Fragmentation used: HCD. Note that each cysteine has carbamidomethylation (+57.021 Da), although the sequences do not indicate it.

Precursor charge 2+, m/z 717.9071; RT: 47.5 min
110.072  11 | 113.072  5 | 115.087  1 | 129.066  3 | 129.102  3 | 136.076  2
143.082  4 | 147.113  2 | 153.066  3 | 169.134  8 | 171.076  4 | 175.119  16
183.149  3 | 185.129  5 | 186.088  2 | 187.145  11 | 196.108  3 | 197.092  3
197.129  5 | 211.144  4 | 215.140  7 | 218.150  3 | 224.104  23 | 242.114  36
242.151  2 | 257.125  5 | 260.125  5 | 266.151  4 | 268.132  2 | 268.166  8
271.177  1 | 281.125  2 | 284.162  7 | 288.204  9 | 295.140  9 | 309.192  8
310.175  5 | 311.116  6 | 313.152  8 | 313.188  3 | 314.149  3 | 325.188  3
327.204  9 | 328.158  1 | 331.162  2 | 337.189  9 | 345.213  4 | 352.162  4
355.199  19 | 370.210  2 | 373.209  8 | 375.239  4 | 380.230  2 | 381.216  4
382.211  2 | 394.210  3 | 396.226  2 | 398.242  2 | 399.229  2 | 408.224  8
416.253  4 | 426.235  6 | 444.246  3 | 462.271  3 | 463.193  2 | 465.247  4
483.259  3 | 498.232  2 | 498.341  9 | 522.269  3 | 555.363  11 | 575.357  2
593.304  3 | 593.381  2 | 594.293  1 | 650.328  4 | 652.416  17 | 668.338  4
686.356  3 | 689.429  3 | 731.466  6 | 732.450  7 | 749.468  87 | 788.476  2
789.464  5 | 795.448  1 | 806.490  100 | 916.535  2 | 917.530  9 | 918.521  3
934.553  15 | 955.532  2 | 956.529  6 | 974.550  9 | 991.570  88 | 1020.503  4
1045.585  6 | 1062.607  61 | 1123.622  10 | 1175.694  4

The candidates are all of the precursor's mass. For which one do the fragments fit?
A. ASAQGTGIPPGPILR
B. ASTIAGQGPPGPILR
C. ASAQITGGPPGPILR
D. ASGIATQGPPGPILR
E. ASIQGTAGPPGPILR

Option B.

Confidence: confident, 99%
Labelled peaks: [(175.119, "y1"), (288.204, "y2"), (498.341, "y4"), (555.363, "y5"), (652.416, "y6"), (749.468, "y7"), (375.239, "y7(2+)"), (806.490, "y8"), (934.553, "y9"), (991.570, "y10"), (1062.607, "y11"), (1175.694, "y12"), (260.125, "b3"), (373.209, "b4"), (444.246, "b5"), (271.177, "y2-17"), (789.464, "y8-17"), (917.530, "y9-17"), (974.550, "y10-17"), (1045.585, "y11-17"), (242.114, "b3-18"), (355.199, "b4-18"), (426.235, "b5-18"), (483.259, "b6-18"), (668.338, "b8-18"), (345.213, "a4"), (416.253, "a5"), (129.066, "AG internal"), (183.149, "PI-28 internal"), (185.129, "IA internal"), (186.088, "GQ internal"), (187.145, "TI-28 internal"), (197.129, "TI-18 internal"), (211.144, "PI internal"), (215.140, "TI internal"), (242.151, "IAG internal"), (257.125, "AGQ internal"), (268.166, "GPI internal"), (314.149, "AGQG internal"), (370.210, "IAGQ internal"), (462.271, "PPGPI internal"), (575.357, "PPGPIL internal")]